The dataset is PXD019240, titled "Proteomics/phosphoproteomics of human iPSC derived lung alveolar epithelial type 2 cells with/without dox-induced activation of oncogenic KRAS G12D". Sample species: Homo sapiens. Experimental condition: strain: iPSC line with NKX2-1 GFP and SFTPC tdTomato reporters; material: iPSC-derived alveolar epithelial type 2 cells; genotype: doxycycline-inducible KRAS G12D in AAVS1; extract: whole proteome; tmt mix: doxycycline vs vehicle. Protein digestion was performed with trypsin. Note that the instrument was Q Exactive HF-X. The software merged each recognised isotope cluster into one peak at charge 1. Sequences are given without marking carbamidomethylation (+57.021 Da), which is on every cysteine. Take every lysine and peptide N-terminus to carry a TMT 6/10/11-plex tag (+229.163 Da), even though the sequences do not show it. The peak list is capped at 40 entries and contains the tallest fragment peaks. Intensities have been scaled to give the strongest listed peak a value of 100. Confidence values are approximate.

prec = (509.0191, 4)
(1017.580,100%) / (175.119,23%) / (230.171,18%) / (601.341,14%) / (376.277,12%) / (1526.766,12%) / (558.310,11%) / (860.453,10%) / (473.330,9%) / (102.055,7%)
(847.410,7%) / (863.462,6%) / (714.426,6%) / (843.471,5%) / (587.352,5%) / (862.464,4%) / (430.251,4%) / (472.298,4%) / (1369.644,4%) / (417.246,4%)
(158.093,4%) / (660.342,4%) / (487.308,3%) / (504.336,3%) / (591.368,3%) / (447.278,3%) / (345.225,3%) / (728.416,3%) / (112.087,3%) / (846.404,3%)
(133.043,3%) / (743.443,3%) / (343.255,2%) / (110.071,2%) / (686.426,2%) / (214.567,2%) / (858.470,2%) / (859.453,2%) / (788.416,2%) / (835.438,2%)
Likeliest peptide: AEQLGAEGNVDESQK
Chance of being right: 0.90
Theoretical neutral mass: 2032.0479 Da | Intensity explained: 21% | Bonds covered: 7 of 14 | Source protein: Putative RNA-binding protein Luc7-like 1 (LUC7L, Q9NQ29) | Organism: Homo sapiens | Order taken from the database: A1-E2, L4-G5, A6-V10, D11-E12
Interpreted peaks:
ion	m/z
y1 +K	376.28
y2 +Q	504.34
y3 +S	591.37
y5 +DE	835.44
b2 +AE	430.25
b3 +Q	558.31
b5 +LG	728.42
y2-NH3	487.31
imm(E)	102.06
intact tag	230.17